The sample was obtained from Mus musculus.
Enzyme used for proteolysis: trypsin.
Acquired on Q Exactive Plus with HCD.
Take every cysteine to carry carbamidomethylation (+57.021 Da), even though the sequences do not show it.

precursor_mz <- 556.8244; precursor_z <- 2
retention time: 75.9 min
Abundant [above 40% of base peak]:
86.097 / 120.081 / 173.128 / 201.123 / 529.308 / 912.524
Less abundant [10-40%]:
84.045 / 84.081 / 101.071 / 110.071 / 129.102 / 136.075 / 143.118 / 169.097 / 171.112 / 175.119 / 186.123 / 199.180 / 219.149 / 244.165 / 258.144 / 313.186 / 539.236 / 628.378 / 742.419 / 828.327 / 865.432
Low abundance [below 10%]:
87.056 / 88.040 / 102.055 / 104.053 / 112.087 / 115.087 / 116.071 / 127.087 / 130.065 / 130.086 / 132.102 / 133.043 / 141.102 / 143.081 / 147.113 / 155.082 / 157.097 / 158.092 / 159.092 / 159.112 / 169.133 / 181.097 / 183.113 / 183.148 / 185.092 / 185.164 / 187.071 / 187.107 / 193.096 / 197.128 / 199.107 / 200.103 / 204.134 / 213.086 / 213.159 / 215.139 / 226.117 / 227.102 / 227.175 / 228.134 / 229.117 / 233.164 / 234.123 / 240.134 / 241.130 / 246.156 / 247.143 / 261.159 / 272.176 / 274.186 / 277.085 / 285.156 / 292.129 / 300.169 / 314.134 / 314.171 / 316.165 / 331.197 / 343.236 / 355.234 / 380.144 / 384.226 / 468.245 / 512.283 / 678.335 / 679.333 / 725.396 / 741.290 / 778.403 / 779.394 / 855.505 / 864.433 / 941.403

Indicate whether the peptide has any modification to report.
No modification to report.

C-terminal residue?
R = arginine.

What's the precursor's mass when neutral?
1111.634 Da, from (m/z − 1.00728) × 2.

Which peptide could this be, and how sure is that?
SIAVNIKDPR
ID confidence: probable

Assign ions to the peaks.
84.081 immonium K-NH3 | 86.097 immonium L/I | 87.056 immonium N | 88.040 immonium D | 112.087 immonium R-NH3 | 158.092 y1-NH3+ | 173.128 a2+ | 175.119 y1+ | 183.113 b2-H2O+ | 201.123 b2+ | 244.165 a3+ | 285.156 internal AVN | 468.245 b5-NH3+ | 628.378 y5+ | 725.396 y6-NH3+ | 742.419 y6+ | 912.524 y8+